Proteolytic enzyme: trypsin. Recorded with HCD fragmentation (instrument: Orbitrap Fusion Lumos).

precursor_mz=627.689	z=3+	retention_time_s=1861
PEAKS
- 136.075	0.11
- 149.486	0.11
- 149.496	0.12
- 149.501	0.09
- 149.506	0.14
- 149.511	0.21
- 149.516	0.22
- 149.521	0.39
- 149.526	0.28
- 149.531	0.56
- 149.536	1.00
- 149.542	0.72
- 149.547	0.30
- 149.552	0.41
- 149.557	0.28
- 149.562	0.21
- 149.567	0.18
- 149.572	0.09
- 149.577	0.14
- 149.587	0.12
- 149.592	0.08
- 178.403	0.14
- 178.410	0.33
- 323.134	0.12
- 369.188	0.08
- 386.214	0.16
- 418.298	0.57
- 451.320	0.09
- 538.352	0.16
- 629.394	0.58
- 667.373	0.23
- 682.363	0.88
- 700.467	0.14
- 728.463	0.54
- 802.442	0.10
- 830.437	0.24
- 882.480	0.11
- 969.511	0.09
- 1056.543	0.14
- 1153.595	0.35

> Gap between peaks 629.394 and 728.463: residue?
The gap is 99.069, which matches valine (V), residue mass 99.068.

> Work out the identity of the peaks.
y3 +PNR	386.214
y6 +PAQ	682.363
y8 +SL	882.480
y9 +S	969.511
y10 +S	1056.543
y11 +P	1153.595
b1 +[TMTpro]-L	418.298
b3 +PN	629.394
b4 +V	728.463
y3-NH3	369.188
a4	700.467

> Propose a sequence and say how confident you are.
[TMTpro]-LPNVPSSSLPAQPNR [0.99]

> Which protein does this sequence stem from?
Charged multivesicular body protein 4c (CHMP4C, Q96CF2), residues 185 to 199.

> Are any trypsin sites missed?
None.

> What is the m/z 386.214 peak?
m/z 386.214 is y3: the last 3 residues (PNR), charge 1+.